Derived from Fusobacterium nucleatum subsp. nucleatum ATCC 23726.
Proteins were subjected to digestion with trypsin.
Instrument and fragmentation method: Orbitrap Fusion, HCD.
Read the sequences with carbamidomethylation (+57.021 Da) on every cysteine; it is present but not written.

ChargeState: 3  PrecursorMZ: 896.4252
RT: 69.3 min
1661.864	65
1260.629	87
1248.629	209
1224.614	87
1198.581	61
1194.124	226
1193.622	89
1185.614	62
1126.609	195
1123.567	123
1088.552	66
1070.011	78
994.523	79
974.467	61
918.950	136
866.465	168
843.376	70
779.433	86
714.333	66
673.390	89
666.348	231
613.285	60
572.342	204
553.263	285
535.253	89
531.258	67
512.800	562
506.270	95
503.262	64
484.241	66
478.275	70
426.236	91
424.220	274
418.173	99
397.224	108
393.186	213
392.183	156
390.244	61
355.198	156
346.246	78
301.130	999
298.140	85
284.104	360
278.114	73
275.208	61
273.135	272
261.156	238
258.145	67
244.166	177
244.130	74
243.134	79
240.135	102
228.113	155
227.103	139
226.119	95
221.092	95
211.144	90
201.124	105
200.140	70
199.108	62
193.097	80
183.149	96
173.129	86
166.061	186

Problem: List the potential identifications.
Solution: AGYGSISSQPEKEETEQSIIEYNK
Reliability: confident

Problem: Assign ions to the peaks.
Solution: 261.16 y2, 424.22 y3, 553.26 y4, 666.35 y5, 779.43 y6, 866.47 y7, 994.52 y8, 1123.57 y9, 1224.61 y10, 918.95 y15^2, 1070.01 y18^2, 1198.58 y21^2, 244.13 y2-NH3, 535.25 y4-H2O, 974.47 y16-NH3^2, 418.17 b5-H2O, 531.26 b6-H2O, 240.14 int GSI-H2O, 258.15 int GSI, 278.11 int GYG, 355.20 int PEK, 484.24 int PEKE, 613.29 int PEKEE, 714.33 int PEKEET

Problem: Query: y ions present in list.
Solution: y2, y3, y4, y5, y6, y7, y8, y9, y10, y15, y18 and y21.

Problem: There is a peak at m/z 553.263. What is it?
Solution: You are looking at y4 at m/z 553.263, which corresponds to the last 4 residues (EYNK), charge 1+.

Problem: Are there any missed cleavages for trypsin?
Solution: missed=1; after K12.